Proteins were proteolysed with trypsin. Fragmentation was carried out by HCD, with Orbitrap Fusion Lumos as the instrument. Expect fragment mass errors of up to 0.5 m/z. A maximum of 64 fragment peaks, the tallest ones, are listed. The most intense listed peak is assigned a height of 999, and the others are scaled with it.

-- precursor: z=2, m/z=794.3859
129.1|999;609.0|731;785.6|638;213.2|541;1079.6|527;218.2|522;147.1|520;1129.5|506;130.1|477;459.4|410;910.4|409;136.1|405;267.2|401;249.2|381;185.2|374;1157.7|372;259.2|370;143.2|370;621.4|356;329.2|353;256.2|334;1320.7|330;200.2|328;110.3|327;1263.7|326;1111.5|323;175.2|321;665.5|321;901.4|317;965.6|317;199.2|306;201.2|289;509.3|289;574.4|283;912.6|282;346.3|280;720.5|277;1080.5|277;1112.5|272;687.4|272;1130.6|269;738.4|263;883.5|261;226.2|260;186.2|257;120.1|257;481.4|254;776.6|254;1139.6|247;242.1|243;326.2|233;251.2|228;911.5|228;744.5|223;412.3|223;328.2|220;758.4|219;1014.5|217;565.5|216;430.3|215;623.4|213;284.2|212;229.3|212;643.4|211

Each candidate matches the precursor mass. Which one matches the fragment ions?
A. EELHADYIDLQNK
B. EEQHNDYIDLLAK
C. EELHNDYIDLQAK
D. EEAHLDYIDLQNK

C fits best. Totals of matched b and y ions: 6 for A, 4 for B, 19 for C and 3 for D.

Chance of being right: 0.99
Interpreted peaks: 147.1 is y1, 218.2 is y2, 346.3 is y3, 459.4 is y4, 574.4 is y5, 687.4 is y6, 965.6 is y8, 1079.6 is y9, 609.0 is y10++, 665.5 is y11++, 259.2 is b2, 509.3 is b4, 623.4 is b5, 738.4 is b6, 901.4 is b7, 1014.5 is b8, 1129.5 is b9, 565.5 is b9++, 129.1 is y1-H2O, 200.2 is y2-H2O, 328.2 is y3-H2O, 242.1 is b2-NH3, 883.5 is b7-H2O, 1111.5 is b9-H2O, 481.4 is a4, 785.6 is p-H2O++, 110.3 is immonium H, 136.1 is immonium Y, 1080.5 is y9 iso1, 1130.6 is b9 iso1